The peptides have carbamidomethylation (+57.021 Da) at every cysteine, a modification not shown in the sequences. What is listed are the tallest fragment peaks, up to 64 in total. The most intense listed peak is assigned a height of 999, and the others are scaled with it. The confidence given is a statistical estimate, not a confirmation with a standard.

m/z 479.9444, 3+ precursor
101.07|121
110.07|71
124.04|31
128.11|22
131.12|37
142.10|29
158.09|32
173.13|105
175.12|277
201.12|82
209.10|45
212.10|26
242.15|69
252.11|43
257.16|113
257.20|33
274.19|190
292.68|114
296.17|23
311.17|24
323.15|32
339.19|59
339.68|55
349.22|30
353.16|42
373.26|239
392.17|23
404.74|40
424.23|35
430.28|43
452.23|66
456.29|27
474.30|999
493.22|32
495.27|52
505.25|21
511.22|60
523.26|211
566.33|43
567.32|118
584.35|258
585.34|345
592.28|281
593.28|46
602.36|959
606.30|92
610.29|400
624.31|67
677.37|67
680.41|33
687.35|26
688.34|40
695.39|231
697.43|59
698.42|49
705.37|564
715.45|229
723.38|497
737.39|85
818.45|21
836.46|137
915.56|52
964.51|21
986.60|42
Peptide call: VTNHASILQTVVR
ID confidence: secure
Lower-ranked matches: none close
Modifications: none | Molecular formula: C62H108N20O19 | Monoisotopic mass: 1436.8100 Da | Precursor error: +1.0 ppm | Explained intensity: 84% | Cleavages seen: 10 of 12 | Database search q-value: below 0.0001 | Taxon: Sordaria macrospora | Precursor neutral mass: 1436.811 Da
Assigned peaks:
110.07,imm H
158.09,y(1)-17
173.13,a(2)
175.12,y(1)
201.12,b(2)
209.10,int. HA
242.15,int. LQ
252.11,int. NH
257.16,y(2)-17
274.19,y(2)
292.68,y(5)-18^2
323.15,int. NHA
349.22,y(6)-18^2
353.16,int. TNH
373.26,y(3)
452.23,b(4)
456.29,y(4)-18
474.30,y(4)
495.27,a(5)
505.25,b(5)-18
523.26,b(5)
584.35,y(5)-18
585.34,y(5)-17
592.28,b(6)-18
602.36,y(5)
610.29,b(6)
695.39,a(7)
697.43,y(6)-18
698.42,y(6)-17
705.37,b(7)-18
715.45,y(6)
723.38,b(7)
818.45,b(8)-18
836.46,b(8)
915.56,y(8)
986.60,y(9)

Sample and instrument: Source species: Sordaria macrospora. Sample conditions: strain: R19027 (wild type); genotype: wild type; genome: PRJNA391581; material: mycelium; time: 7 days; medium: BMM liquid medium; method: trypsin digestion, pH 8. Proteins were cut into peptides with trypsin.